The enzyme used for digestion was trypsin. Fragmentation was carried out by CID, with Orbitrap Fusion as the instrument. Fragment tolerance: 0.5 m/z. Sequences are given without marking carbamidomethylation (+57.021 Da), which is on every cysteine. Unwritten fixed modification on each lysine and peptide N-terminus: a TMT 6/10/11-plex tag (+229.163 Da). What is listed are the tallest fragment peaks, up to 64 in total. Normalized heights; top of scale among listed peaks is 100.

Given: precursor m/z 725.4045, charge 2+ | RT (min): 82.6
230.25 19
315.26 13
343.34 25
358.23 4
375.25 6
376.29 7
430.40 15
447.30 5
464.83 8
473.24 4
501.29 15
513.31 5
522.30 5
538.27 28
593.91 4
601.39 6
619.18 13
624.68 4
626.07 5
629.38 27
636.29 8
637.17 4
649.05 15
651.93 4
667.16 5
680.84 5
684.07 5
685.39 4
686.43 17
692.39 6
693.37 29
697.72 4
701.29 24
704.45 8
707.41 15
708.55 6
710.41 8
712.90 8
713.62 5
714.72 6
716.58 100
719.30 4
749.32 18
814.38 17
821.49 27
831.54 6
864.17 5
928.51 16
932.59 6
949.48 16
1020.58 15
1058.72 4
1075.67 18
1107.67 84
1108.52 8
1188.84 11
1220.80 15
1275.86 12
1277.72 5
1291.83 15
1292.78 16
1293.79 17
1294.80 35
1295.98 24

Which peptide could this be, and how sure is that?
ISAQGQNFLSR
Probability: 99%

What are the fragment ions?
375.25 (y3+) | 522.30 (y4+) | 636.29 (y5+) | 821.49 (y7+) | 949.48 (y8+) | 1020.58 (y9+) | 1107.67 (y10+) | 343.34 (b1+) | 430.40 (b2+) | 501.29 (b3+) | 629.38 (b4+) | 686.43 (b5+) | 814.38 (b6+) | 928.51 (b7+) | 1075.67 (b8+) | 1188.84 (b9+) | 1275.86 (b10+) | 358.23 (y3-NH3+) | 932.59 (y8-NH3+) | 1058.72 (b8-NH3+) | 315.26 (a1+) | 601.39 (a4+) | 716.58 (p-H2O++) | 637.17 (y5+ 13C) | 1108.52 (y10+ 13C)

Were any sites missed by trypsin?
None were missed.

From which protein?
Cyclin-dependent kinase 10 (PAPYR_1176, A0ABQ8UZ20), residues 401 to 411.

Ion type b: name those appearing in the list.
b1, b2, b3, b4, b5, b6, b7, b8, b9 and b10.